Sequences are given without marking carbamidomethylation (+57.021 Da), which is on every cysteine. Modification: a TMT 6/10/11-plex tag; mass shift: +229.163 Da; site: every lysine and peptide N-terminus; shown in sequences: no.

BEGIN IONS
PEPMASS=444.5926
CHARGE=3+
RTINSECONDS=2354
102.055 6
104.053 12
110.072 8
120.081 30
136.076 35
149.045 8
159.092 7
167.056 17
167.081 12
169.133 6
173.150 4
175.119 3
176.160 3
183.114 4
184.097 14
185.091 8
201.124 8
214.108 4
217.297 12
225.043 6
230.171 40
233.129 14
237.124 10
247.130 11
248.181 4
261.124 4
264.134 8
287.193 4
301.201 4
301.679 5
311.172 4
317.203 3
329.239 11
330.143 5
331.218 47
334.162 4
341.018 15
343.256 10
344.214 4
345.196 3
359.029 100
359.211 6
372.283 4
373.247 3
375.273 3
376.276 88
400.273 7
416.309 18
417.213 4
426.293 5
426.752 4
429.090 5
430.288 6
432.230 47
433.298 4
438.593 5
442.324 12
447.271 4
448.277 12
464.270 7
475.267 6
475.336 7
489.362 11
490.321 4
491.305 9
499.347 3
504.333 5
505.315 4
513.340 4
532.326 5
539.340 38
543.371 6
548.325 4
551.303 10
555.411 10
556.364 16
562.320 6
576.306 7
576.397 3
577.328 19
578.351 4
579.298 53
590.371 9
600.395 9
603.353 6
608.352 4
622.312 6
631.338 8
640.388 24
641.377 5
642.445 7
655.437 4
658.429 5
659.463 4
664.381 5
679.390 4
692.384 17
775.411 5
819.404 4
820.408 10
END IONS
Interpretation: EGYTIYK (0.45); EGYITYK (0.35)
These differ by one swap of neighbours.
Neutral mass: 1330.756 Da
Peak labels, taking the likeliest candidate: E immonium at 102.06, Y immonium at 136.08, tag ion at 230.17, a1+ at 331.22, b1+ at 359.21, y1+ at 376.28, prec-H2O+++ at 438.59, y2+ at 539.34, a3+ at 551.30, b3+ at 579.30, b5-H2O+ at 775.41

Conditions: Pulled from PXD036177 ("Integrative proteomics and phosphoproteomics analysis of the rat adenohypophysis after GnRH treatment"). The biological material was derived from Rattus norvegicus. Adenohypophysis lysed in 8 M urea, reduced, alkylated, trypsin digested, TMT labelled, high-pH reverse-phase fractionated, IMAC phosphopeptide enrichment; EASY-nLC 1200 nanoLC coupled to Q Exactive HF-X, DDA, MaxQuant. Digested with trypsin. Ion dissociation was performed by HCD.